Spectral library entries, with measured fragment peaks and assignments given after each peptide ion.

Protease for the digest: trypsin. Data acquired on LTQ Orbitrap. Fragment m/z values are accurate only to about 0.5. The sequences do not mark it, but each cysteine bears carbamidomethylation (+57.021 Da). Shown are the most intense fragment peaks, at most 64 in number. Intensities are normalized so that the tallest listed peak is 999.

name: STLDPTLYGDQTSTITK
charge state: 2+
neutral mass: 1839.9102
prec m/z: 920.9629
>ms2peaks
- 361.5 : 29 [y3]
- 399.4 : 47 [b4-H2O]
- 417.4 : 138 [b4]
- 462.3 : 81 [y4]
- 514.2 : 32 [b5]
- 529.5 : 37
- 549.4 : 92 [y5]
- 615.4 : 50 [b6]
- 650.6 : 80 [y6]
- 692.3 : 55
- 703.9 : 31
- 710.4 : 153 [b7-H2O]
- 713.2 : 999 [y13²⁺]
- 714.0 : 28
- 728.5 : 378 [b7]
- 729.5 : 117 [b7 M+1]
- 761.7 : 27
- 770.7 : 310 [y14²⁺]
- 778.6 : 64 [y7]
- 827.2 : 206 [y15²⁺]
- 855.5 : 53
- 856.6 : 38
- 873.5 : 116 [b8-H2O]
- 874.5 : 37 [b8-H2O M+1]
- 891.5 : 452 [b8]
- 892.5 : 208 [b8 M+1]
- 893.6 : 117
- 903.3 : 187
- 912.3 : 721 [precursor-H2O²⁺]
- 913.2 : 39
- 948.5 : 34 [b9]
- 949.9 : 113
- 950.5 : 599 [y9]
- 951.5 : 248 [y9 M+1]
- 1063.4 : 59 [b10]
- 1064.5 : 36 [b10 M+1]
- 1113.6 : 851 [y10]
- 1114.6 : 318 [y10 M+1]
- 1115.5 : 32
- 1191.7 : 37 [b11]
- 1192.7 : 34 [b11 M+1]
- 1226.6 : 100 [y11]
- 1227.8 : 43 [y11 M+1]
- 1292.5 : 76
- 1293.6 : 48
- 1327.5 : 53
- 1328.6 : 28
- 1379.9 : 72
- 1406.7 : 29
- 1424.7 : 498 [y13]
- 1425.7 : 330 [y13 M+1]
- 1426.7 : 41
- 1480.8 : 40 [b14]
- 1481.8 : 41 [b14 M+1]
- 1539.9 : 96 [y14]
- 1540.9 : 41 [y14 M+1]
- 1557.6 : 27
- 1558.6 : 26
- 1575.8 : 77 [b15-H2O]
- 1576.8 : 41
- 1593.7 : 112 [b15]
- 1594.8 : 107 [b15 M+1]
- 1694.7 : 44
- 1695.6 : 87
END
Confidence: 0.99

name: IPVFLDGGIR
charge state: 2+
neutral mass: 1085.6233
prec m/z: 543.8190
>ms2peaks
- 183.2 : 22 [a2]
- 197.1 : 30
- 211.2 : 36 [b2]
- 247.1 : 28
- 303.5 : 108
- 310.4 : 57 [b3]
- 334.3 : 20
- 344.4 : 38
- 345.3 : 20
- 362.4 : 26
- 402.3 : 222 [y4]
- 429.3 : 54 [a4]
- 438.9 : 52
- 457.4 : 78 [b4]
- 462.2 : 20
- 474.2 : 22
- 487.5 : 999 [y9²⁺]
- 494.3 : 36
- 495.0 : 35
- 501.6 : 24
- 502.7 : 62
- 509.2 : 24
- 516.6 : 31
- 517.4 : 196 [y5]
- 520.0 : 43
- 521.1 : 51
- 522.1 : 66
- 525.5 : 59
- 526.5 : 28
- 527.7 : 34
- 528.8 : 33
- 529.5 : 23
- 531.7 : 64
- 534.1 : 180
- 535.1 : 226 [precursor-H2O²⁺]
- 537.5 : 248
- 538.4 : 85
- 570.3 : 35 [b5]
- 605.5 : 35
- 606.6 : 23
- 615.3 : 21
- 630.4 : 220 [y6]
- 631.5 : 43 [y6 M+1]
- 657.5 : 27
- 685.5 : 127 [b6]
- 686.5 : 36 [b6 M+1]
- 700.4 : 50
- 701.3 : 33
- 717.3 : 22
- 725.5 : 23
- 752.5 : 29
- 774.3 : 21
- 777.5 : 463 [y7]
- 778.4 : 108 [y7 M+1]
- 781.7 : 20
- 782.6 : 99
- 783.7 : 45
- 843.5 : 20
- 876.6 : 350 [y8]
- 877.7 : 69 [y8 M+1]
- 890.5 : 23
- 912.5 : 23 [b9]
- 973.6 : 81 [y9]
- 974.5 : 29 [y9 M+1]
END
Confidence: 0.99

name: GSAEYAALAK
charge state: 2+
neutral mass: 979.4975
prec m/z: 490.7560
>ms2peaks
- 198.0 : 21
- 218.1 : 41 [y2]
- 237.2 : 33
- 265.2 : 29
- 327.1 : 31 [b4-H2O]
- 331.3 : 54 [y3]
- 345.3 : 67 [b4]
- 368.5 : 19
- 373.3 : 19
- 374.1 : 21
- 375.5 : 18
- 384.5 : 26
- 391.4 : 19
- 397.6 : 160
- 398.5 : 24
- 402.5 : 69 [y4]
- 405.0 : 29
- 409.0 : 18
- 419.0 : 75
- 432.3 : 23
- 447.7 : 21
- 449.1 : 215
- 450.0 : 93
- 452.5 : 24
- 455.4 : 35
- 457.0 : 23
- 459.7 : 54
- 461.2 : 26
- 462.9 : 42
- 466.5 : 23
- 467.5 : 49
- 468.8 : 39
- 472.4 : 89
- 473.3 : 169 [y5]
- 475.7 : 21
- 478.7 : 43
- 480.4 : 18
- 481.9 : 999 [precursor-H2O²⁺]
- 482.9 : 20
- 484.2 : 109
- 485.0 : 197
- 508.5 : 21
- 527.6 : 20
- 579.5 : 37 [b6]
- 597.5 : 19
- 631.9 : 34
- 636.4 : 150 [y6]
- 650.5 : 48 [b7]
- 696.5 : 18
- 716.5 : 93
- 717.4 : 25
- 745.2 : 19
- 763.2 : 88 [b8]
- 765.4 : 96 [y7]
- 766.6 : 51 [y7 M+1]
- 767.5 : 104
- 768.5 : 37
- 781.6 : 42
- 793.8 : 25
- 794.5 : 42
- 816.5 : 24 [b9-H2O]
- 823.4 : 20
- 834.4 : 76 [b9]
- 836.4 : 65 [y8]
END
Confidence: 0.99